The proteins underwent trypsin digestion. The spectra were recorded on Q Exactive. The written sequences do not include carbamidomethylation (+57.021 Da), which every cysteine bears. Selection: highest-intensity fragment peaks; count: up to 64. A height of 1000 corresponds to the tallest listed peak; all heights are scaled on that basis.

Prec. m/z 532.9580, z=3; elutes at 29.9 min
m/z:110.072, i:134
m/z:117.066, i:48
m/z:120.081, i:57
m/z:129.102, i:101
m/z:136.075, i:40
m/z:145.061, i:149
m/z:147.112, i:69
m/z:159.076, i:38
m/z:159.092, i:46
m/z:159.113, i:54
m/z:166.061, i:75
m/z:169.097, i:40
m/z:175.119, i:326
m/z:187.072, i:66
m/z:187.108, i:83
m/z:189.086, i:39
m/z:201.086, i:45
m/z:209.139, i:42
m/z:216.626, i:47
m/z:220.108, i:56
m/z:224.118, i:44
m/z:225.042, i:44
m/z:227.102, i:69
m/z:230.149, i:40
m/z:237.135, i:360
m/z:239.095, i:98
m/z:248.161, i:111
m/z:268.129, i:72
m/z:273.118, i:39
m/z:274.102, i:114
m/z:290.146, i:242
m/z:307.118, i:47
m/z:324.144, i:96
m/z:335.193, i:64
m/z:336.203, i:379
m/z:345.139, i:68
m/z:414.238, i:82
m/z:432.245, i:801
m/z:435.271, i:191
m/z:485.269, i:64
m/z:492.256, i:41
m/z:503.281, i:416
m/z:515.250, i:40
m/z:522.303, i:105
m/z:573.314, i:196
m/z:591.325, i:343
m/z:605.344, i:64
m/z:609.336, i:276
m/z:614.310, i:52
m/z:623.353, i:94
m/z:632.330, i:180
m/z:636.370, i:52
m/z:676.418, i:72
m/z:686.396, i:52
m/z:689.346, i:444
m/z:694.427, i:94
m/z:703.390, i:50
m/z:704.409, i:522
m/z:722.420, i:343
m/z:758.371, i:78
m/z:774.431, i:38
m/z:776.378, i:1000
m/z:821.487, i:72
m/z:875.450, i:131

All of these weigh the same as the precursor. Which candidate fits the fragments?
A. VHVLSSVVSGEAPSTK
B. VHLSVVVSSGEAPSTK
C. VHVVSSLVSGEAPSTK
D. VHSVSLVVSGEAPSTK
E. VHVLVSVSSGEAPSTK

C; VHVVSSLVSGEAPSTK. Matched ions (b and y): 15 for A, 11 for B, 17 for C, 14 for D and 12 for E.

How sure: 99%
Assigned peaks:
147.112 → y1
248.161 → y2
335.193 → y3
432.245 → y4
216.626 → y4^2
503.281 → y5
632.330 → y6
689.346 → y7
776.378 → y8
875.450 → y9
237.135 → b2
336.203 → b3
435.271 → b4
522.303 → b5
609.336 → b6
722.420 → b7
821.487 → b8
129.102 → y1-H2O
230.149 → y2-H2O
414.238 → y4-H2O
485.269 → y5-H2O
614.310 → y6-H2O
758.371 → y8-H2O
591.325 → b6-H2O
704.409 → b7-H2O
209.139 → a2
694.427 → a7
117.066 → int SG-CO
145.061 → int SG
159.076 → int GE-CO
159.113 → int VS-CO
169.097 → int AP
187.072 → int GE
187.108 → int VS
189.086 → int ST
201.086 → int EA
274.102 → int SGE
345.139 → int SGEA
110.072 → Imm-H